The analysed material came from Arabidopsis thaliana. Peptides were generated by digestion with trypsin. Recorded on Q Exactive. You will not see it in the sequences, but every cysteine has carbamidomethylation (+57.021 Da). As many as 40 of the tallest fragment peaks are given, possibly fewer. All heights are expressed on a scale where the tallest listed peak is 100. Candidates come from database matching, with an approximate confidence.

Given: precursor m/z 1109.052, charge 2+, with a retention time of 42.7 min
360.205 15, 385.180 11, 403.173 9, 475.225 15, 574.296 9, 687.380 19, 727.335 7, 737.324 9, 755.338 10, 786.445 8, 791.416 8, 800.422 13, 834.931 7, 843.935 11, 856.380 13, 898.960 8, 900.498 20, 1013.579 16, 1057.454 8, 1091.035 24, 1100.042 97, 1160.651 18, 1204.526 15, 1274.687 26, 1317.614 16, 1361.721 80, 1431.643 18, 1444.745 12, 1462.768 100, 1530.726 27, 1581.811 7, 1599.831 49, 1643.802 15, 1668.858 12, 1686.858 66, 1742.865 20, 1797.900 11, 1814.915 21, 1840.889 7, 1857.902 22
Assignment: SS[Formyl]SLQSHTSNFLNVLVDANR - unlikely; else SSS[Formyl]LQSHTSNFLNVLVDANR - unlikely; else S[Formyl]SSLQSHTSNFLNVLVDANR - unlikely
From protein: ATP synthase subunit delta, chloroplastic (ATPD, Q9SSS9)
Measured neutral mass: 2216.089 Da
Annotated peaks (top candidate):
| m/z | ion |
|---|---|
| 360.21 | y_3 |
| 475.23 | y_4 |
| 574.30 | y_5 |
| 687.38 | y_6 |
| 727.34 | a_7 |
| 737.32 | b_7-H2O |
| 755.34 | b_7 |
| 786.45 | y_7 |
| 791.42 | y_14-H2O²⁺ |
| 800.42 | y_14²⁺ |
| 834.93 | y_15-H2O²⁺ |
| 843.94 | y_15²⁺ |
| 856.38 | b_8 |
| 898.96 | y_16-H2O²⁺ |
| 900.50 | y_8 |
| 1013.58 | y_9 |
| 1057.45 | b_10 |
| 1100.04 | prec-H2O²⁺ |
| 1160.65 | y_10 |
| 1204.53 | b_11 |
| 1274.69 | y_11 |
| 1317.61 | b_12 |
| 1361.72 | y_12 |
| 1431.64 | b_13 |
| 1444.75 | y_13-H2O |
| 1462.77 | y_13 |
| 1530.73 | b_14 |
| 1581.81 | y_14-H2O |
| 1599.83 | y_14 |
| 1643.80 | b_15 |
| 1668.86 | y_15-H2O |
| 1686.86 | y_15 |
| 1742.87 | b_16 |
| 1797.90 | y_16-NH3 |
| 1814.92 | y_16 |
| 1840.89 | b_17-NH3 |
| 1857.90 | b_17 |